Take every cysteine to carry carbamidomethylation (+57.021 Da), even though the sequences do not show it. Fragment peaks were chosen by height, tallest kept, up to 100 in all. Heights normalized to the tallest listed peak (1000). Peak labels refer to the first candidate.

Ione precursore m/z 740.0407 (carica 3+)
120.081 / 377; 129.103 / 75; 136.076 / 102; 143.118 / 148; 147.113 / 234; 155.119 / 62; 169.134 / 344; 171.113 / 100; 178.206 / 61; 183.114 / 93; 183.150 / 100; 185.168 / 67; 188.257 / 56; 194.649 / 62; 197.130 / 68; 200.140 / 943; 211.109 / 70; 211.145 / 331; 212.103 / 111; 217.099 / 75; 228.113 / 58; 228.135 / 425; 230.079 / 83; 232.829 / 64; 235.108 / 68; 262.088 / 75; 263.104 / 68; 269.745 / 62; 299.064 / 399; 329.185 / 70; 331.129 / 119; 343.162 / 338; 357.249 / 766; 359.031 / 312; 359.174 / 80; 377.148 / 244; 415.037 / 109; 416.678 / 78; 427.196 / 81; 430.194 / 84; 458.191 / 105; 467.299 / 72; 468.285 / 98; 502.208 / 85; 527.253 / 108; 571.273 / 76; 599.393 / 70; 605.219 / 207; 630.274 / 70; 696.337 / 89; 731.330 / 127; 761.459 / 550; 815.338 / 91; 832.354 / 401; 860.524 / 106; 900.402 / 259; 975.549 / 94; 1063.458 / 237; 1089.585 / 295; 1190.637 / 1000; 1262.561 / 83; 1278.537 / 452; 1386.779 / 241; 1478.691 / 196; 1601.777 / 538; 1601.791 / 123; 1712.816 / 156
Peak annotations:
y1 +K	147.113
y3 +PI	357.249
y6 +YLQ	761.459
y7 +V	860.524
y8 +D	975.549
y9 +N	1089.585
y10 +T	1190.637
y12 +PV	1386.779
b2 +NL	228.135
b3 +D	343.162
b4 +D	458.191
b5 +L	571.273
b7 +NM[+15.9949]	832.354
y1-H2O	129.103
y4-H2O	467.299
y4-NH3	468.285
b2-NH3	211.109
b7-NH3	815.338
a2	200.140
a4	430.194
int. PV-CO	169.134
int. PI-CO	183.150
int. PV	197.130
int. PI	211.145
int. ND	230.079
int. NM[+15.9949]	262.088
immonium Y	136.076
Putative peptide: NLDDLNM[+15.9949]PVTNDVYLQPIK
Probability correct: 99%
Calculated mass: 2217.0987 Da
Mass error: +0.7 ppm
Backbone bonds with an ion: 12 of 18
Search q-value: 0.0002
Organism: Trichoplusia ni

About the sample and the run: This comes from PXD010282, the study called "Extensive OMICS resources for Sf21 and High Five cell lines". The study's record names Spodoptera frugiperda and Trichoplusia ni. Sample conditions: strain: High Five; material: cells; extract: tryptic peptides, high pH reversed-phase prefractionated; method: MaxQuant Andromeda peak list, HCD FTMS. The proteins were cleaved with trypsin. Processing: isotope clusters collapsed and converted to charge 1; other peaks left as measured.